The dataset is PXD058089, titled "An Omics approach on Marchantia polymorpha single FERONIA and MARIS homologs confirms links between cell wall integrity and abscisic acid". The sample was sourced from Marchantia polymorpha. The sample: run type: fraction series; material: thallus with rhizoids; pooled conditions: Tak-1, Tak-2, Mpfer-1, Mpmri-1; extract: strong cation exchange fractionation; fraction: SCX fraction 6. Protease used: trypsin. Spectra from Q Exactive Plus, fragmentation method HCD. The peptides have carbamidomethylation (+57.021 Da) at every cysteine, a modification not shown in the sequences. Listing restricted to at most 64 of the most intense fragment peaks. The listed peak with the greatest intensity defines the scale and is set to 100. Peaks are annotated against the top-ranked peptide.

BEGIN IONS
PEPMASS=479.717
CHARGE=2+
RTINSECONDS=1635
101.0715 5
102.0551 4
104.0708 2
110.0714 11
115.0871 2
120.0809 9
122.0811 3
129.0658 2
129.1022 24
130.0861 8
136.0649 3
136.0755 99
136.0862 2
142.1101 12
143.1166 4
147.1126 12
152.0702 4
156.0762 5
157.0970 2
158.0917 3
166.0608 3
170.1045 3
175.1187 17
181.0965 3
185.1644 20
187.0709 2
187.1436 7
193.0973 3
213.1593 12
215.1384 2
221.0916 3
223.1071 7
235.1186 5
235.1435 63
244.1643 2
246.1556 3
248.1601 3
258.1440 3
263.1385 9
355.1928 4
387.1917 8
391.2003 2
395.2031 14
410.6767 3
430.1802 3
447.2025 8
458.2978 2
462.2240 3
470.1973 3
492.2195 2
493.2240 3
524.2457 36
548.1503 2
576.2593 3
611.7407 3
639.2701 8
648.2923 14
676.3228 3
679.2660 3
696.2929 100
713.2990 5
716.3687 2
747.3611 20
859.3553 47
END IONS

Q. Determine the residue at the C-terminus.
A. Arginine, R.

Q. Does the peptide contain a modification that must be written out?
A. No modifications to list.

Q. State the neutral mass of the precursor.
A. 957.419 Da, where the mass equals 2 times (m/z − 1.00728).

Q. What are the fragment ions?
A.
y6: 696.2929
immonium Y: 136.0755
a2: 235.1435
y7: 859.3553
y4: 524.2457
y1: 175.1187
y3: 395.2031
b2: 263.1385
y5: 639.2701
immonium E: 102.0551
int YG: 221.0916
y7²⁺: 430.1802
y6-NH3: 679.2660
y1-NH3: 158.0917
int YG-CO: 193.0973
int EG: 187.0709

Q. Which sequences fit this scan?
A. VYGDEGYR - 99%

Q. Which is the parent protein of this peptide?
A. MATH domain-containing protein (AXG93_4510s1050, A0A176WFE5), residues 1288 to 1295.

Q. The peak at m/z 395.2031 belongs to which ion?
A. m/z 395.2031, ion y3, the last 3 residues (GYR), charge 1+.

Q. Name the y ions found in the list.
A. y1, y3, y4, y5, y6 and y7.